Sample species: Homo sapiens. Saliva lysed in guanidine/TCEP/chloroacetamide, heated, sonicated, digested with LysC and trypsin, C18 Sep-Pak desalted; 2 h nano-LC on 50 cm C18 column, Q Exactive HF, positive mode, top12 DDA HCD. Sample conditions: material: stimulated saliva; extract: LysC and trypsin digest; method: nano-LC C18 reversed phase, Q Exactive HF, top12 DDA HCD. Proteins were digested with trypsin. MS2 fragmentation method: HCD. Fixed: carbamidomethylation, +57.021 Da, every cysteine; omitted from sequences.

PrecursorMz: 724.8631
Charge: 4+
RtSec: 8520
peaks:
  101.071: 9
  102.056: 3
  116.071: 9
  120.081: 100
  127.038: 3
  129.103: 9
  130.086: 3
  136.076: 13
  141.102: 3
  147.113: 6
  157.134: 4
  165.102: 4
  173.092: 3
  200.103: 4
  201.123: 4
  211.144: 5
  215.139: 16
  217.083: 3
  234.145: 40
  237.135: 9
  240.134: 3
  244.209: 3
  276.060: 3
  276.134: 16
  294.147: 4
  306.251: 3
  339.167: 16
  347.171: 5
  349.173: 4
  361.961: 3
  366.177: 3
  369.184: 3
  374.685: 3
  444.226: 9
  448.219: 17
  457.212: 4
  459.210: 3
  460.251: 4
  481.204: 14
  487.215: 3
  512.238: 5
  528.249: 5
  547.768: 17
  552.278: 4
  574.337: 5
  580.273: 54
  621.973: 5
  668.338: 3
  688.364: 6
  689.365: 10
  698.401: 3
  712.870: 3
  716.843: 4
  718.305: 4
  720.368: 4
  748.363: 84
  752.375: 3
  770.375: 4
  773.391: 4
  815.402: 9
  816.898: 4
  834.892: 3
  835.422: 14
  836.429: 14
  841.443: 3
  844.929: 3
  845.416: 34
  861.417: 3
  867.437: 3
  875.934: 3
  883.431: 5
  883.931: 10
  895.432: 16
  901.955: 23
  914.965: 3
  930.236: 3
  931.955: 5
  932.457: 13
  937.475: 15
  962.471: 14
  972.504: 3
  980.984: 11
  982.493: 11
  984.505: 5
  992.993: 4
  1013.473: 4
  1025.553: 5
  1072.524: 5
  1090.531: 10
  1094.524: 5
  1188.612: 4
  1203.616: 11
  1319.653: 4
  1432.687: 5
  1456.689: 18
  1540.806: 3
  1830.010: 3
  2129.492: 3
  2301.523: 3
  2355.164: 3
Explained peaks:
ion	m/z
y1	147.11
y2	234.15
y3	349.17
y4	512.24
y5	668.34
y6	815.40
y7	962.47
y8	1090.53
y9	1203.62
y11	1432.69
y11++	716.84
y12++	773.39
y13++	816.90
y14++	845.42
y15++	901.96
y16++	937.48
b2	237.14
b3	366.18
b4	481.20
b5	580.27
b6++	339.17
b7	748.36
b7++	374.69
b8	895.43
b8++	448.22
b10	1094.52
b10++	547.77
y1-H2O	129.10
y1-NH3	130.09
y8-H2O	1072.52
y17-NH3++	992.99
a5	552.28
a7	720.37
a8	867.44
internal-QA	200.10
internal-SL	201.12
internal-FQ	276.13
internal-AFQ	347.17
internal-PAFQ	444.23
Imm-Q	101.07
Imm-E	102.06
Imm-F	120.08
Imm-Y	136.08
Matches:
1) HVEDVPAFQALGSLNDLQFFRYN[Deamidated]SK [near certain, 99%]
Mass error: +1.4 ppm | Bonds covered: 22 of 24 | Species: Homo sapiens | Observed mass: 2895.423 Da | Order not fixed by the main ion series: H1-V2, N15-D16